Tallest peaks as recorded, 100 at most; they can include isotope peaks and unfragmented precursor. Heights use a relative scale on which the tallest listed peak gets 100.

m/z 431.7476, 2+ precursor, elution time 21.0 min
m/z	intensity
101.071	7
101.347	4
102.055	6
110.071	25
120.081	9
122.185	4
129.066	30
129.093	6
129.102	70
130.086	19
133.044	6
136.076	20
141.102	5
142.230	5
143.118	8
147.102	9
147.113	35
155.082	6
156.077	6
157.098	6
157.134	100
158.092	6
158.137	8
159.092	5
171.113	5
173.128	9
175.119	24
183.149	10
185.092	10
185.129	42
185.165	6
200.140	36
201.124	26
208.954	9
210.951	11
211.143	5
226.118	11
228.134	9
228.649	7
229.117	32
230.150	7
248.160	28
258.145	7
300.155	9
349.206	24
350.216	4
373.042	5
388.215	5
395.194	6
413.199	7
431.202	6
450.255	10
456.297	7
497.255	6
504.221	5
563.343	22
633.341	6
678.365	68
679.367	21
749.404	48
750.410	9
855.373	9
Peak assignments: 147.113 -> y1 +K; 248.160 -> y2 +T; 349.206 -> y3 +T; 450.255 -> y4 +T; 563.343 -> y5 +L; 678.365 -> y6 +D; 749.404 -> y7 +A; 185.129 -> b2 +LA; 300.155 -> b3 +D; 129.102 -> y1-H2O; 130.086 -> y1-NH3; 230.150 -> y2-H2O; 157.134 -> a2; 201.124 -> int(DL-CO); 229.117 -> int(DL); 158.137 -> a2 iso1; 679.367 -> y6 iso1; 750.410 -> y7 iso1
Candidate: LADLTTTK (0.99)
PTMs: none | Chemical formula: C37H67N9O14 | Intensity explained: 59% | Bonds covered: 7 of 7 | Protein match: Phosphoglycerate kinase (Os02g0169300, B9EZR6) | Location: 343-350 | Species: Oryza sativa | Order not fixed by the main ion series: none

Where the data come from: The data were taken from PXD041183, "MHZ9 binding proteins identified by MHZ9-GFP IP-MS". Sample organism: Oryza sativa. Experimental condition: material: etiolated seedlings; treatment: ethylene; dose: 10 μL/L; time: 8 h ethylene, 2-day-old seedlings; extract: GFP-Trap immunoprecipitation. The proteins underwent trypsin digestion. Mass spectrometer: Q Exactive.